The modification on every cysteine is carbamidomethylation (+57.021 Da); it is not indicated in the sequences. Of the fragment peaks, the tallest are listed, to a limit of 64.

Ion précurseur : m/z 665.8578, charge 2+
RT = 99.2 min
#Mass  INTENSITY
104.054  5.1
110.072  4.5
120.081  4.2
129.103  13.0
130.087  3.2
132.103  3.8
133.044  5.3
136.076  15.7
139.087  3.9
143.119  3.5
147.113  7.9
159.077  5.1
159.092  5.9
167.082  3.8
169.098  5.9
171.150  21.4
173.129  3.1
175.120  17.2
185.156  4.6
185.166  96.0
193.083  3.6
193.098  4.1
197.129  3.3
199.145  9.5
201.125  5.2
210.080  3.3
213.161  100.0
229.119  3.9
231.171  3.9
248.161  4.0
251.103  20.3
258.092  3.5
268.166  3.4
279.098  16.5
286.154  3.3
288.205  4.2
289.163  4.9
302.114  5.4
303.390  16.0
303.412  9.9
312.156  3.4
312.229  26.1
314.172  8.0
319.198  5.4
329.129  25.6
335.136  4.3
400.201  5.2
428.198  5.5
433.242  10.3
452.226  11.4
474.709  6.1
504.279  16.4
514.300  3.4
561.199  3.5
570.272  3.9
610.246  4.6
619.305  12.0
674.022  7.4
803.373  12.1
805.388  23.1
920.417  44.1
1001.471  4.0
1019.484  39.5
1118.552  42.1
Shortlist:
#1 VIVVDWDANATK [0.99]
PTMs: none; Calculated monoisotopic mass: 1329.6929 Da; Precursor error: +6.1 ppm; Cleavages seen: 10 of 11; Protein's organism: Drosophila melanogaster
Explained peaks:
147.113  y1
248.161  y2
319.198  y3
433.242  y4
504.279  y5
619.305  y6
805.388  y7
920.417  y8
1019.484  y9
1118.552  y10
213.161  b2
312.229  b3
129.103  y1-18
130.087  y1-17
1001.471  y9-18
185.166  a2
171.150  internal-VV-28
199.145  internal-VV
302.114  internal-DW
314.172  internal-VVD
159.092  imm W

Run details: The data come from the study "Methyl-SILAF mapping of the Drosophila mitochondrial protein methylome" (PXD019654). The sample is from Drosophila melanogaster. Cleavage enzyme: trypsin. Fragmentation technique: HCD.